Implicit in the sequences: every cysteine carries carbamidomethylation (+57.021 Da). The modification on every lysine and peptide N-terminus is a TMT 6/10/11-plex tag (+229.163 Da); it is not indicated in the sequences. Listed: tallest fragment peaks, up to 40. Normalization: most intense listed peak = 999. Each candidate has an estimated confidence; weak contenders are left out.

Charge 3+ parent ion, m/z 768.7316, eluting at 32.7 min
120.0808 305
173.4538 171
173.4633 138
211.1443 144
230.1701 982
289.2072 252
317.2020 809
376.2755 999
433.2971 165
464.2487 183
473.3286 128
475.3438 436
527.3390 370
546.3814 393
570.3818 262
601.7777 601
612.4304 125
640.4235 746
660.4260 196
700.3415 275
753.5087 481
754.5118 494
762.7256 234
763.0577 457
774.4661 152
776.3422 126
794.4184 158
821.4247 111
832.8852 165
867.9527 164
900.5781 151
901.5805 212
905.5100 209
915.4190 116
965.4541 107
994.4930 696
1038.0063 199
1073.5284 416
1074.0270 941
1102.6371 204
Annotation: no assignments
Interpretation: unassigned

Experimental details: Sampled organism(s): Homo sapiens. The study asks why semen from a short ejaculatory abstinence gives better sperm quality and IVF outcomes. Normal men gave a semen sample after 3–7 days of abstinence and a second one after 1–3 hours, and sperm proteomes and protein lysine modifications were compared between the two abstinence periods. Proteins were subjected to digestion with trypsin. These are HCD spectra acquired on Orbitrap Fusion.